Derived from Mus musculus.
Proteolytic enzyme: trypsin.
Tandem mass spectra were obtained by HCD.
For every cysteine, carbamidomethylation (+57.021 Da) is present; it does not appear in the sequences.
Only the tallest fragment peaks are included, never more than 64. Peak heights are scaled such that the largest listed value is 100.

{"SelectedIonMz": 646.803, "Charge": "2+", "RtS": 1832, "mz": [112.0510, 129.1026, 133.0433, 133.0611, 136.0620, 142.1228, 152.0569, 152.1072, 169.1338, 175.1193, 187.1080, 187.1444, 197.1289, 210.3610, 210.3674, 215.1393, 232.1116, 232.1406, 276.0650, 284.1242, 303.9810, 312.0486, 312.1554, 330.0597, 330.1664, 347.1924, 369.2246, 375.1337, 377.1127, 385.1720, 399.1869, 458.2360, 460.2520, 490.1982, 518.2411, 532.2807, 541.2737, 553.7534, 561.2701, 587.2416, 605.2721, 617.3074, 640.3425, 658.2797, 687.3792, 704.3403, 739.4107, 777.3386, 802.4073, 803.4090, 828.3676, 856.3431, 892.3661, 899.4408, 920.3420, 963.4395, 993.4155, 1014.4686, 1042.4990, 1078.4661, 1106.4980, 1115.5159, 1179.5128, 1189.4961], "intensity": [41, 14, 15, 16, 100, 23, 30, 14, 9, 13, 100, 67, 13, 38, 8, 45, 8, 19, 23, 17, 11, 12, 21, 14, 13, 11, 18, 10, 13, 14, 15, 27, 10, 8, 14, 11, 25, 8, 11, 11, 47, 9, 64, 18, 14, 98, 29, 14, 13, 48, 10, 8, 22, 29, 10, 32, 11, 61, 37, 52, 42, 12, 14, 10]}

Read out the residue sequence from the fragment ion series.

The precursor is at m/z 646.803, its charge is 2+, and its neutral mass is 1291.591 Da.

We read the y series from the C-terminus, starting from water plus a proton (19.018):
y2 187.1080: +168.0902 = maybe A + P; order not shown
y4 458.2360: +271.1280 = maybe D + R; order not shown
y5 605.2721: +147.0361 = M(+15.99)
y6 704.3403: +99.0682 = V
y7 803.4090: +99.0687 = V
y8 963.4395: +160.0305 = C(+57.02)
y9 1078.4661: +115.0266 = D
y10 1179.5128: +101.0467 = T
Subtracting the last y ion from MH+: 113.09 = L/I

Reading the b ions from the N-terminus, with a proton (1.007) as the start:
b2 215.1393: +214.1320 = maybe L/I + T; order not shown
b3 330.1664: +115.0271 = D
b4 490.1982: +160.0318 = C(+57.02)
b? 1106.4980: +616.2998 = a stretch that the mass alone does not identify
Between the last b ion and the whole peptide (MH+ - H2O): 168.09 = maybe A + P; order not shown

Sequence with mass gaps: LTDCVVM(ox)<gap 271.1280><gap 168.0902>. Mass does not tell L from I, so L stands for either.

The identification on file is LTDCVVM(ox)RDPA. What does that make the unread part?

271.1280 Da is RD, whose residues add up to 271.128.
168.0902 Da is PA, whose residues add up to 168.090.
Calculated mass 1291.590 Da; observed 1291.591 Da.

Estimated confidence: near certain
Peak labels: 187.1080 is y2 | 458.2360 is y4 | 605.2721 is y5 | 704.3403 is y6 | 803.4090 is y7 | 963.4395 is y8 | 1078.4661 is y9 | 1179.5128 is y10 | 215.1393 is b2 | 330.1664 is b3 | 490.1982 is b4 | 1106.4980 is b9 | 553.7534 is b9^2 | 284.1242 is y3-H2O | 541.2737 is y5-CH4SO | 640.3425 is y6-CH4SO | 739.4107 is y7-CH4SO | 899.4408 is y8-CH4SO | 1014.4686 is y9-CH4SO | 1115.5159 is y10-CH4SO | 197.1289 is b2-H2O | 312.1554 is b3-H2O | 1042.4990 is b9-CH4SO | 187.1444 is a2 | 276.0650 is internal-DC | 375.1337 is internal-DCV | 377.1127 is internal-TDC | 518.2411 is internal-VM(ox)RD | 133.0433 is immonium C(cam)